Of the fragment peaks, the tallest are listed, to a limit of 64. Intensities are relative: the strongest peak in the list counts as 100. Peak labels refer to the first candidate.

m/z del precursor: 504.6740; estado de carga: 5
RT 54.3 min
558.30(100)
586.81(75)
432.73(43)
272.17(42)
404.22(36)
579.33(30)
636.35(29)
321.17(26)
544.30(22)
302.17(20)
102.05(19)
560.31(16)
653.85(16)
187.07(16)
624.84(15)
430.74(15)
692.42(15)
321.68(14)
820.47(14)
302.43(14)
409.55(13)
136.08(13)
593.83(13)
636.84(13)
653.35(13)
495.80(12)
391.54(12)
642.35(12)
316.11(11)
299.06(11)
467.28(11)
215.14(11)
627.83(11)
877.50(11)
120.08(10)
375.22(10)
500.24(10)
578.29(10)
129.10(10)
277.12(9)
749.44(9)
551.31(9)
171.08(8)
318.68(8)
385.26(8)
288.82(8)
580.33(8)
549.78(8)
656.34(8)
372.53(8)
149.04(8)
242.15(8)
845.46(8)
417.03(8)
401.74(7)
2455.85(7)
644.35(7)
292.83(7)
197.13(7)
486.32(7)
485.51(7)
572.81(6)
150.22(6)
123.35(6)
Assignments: y(2) +PR = 272.17, y(3) +I = 385.26, y(4) +H[+57.0215] = 579.33, y(5) +G = 636.35, y(5)(2+) = 318.68, y(6) +I = 749.44, y(6)(2+) = 375.22, y(7) +Q = 877.50, y(8)(2+) +I = 495.80, y(9)(2+) +E = 560.31, y(10)(2+) +E = 624.84, y(11)(2+) +G = 653.35, b(6)(2+) = 404.22, b(7)(3+) +P = 302.17, b(9)(2+) +PN = 558.30, b(9)(3+) = 372.53, y(7)-NH3(2+) = 430.74, y(9)-H2O(2+) = 551.31, y(11)-H2O(2+) = 644.35, b(9)-NH3(2+) = 549.78, b(11)-NH3(2+) = 627.83, internal GE = 187.07, internal IQ = 242.15, internal GEE = 316.11, immonium E = 102.05, immonium Y = 136.08
ID: HRPRPYPPNVGEEIQIGH[+57.0215]IPR - 75%; HRPRPYPPNVGEE[+57.0215]IQIGHIPR - 5%; another sequence or form - 20%
These differ only in where the modification sits.
Observed mass: 2518.334 Da

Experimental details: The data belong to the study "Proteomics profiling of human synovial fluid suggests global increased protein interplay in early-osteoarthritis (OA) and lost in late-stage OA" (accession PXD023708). In terms of species, the sample is from Homo sapiens. Recorded for this sample: material: synovial fluid; clinical group: knee osteoarthritis. Enzyme used for proteolysis: trypsin. Acquired on Q Exactive HF-X with HCD.